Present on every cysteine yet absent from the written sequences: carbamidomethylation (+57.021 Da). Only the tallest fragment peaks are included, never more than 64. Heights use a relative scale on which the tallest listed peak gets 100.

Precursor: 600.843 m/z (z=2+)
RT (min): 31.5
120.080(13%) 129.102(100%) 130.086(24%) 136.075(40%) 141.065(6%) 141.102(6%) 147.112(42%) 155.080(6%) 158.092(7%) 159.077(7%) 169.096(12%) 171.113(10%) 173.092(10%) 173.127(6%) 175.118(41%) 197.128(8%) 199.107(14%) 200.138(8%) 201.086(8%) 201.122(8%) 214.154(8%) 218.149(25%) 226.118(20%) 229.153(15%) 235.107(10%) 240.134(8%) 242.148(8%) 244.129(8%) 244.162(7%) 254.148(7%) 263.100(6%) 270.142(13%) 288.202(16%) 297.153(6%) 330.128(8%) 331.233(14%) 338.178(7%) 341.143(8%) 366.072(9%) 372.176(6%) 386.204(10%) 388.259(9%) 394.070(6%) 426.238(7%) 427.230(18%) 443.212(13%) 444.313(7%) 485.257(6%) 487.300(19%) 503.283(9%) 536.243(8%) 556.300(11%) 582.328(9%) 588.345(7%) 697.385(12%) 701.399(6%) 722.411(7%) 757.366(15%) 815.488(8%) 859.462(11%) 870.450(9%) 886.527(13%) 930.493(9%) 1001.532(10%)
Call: ADKAEEIIIAK (99%)
PTMs: none
Theoretical neutral mass: 1199.6762 Da
Intensity explained: 40%
Bond coverage: 6 of 10
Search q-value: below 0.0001
Protein: Tubulin-specific chaperone E (Tbce, Q8CIV8)
Location: 348-358
Species: Mus musculus
Observed mass: 1199.671 Da
Interpreted peaks: y1-H2O at 129.102; y1-NH3 at 130.086; y1 at 147.112; a2 at 159.077; y2-H2O at 200.138; y2-NH3 at 201.122; y2 at 218.149; b3-H2O at 297.153; int. AEE at 330.128; y3 at 331.233; int. EEI at 372.176; b4 at 386.204; int. AEEI at 443.212; y4 at 444.313; int. EEII at 485.257; b7 at 757.366; y7 at 815.488; b8 at 870.450; y8 at 886.527

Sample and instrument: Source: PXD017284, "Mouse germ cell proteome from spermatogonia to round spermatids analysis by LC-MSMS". Source organism: Mus musculus. Sample conditions: material: male germ cells; fraction: fraction 1. The protease used was trypsin. Precursors were fragmented using HCD; instrument: Q Exactive HF.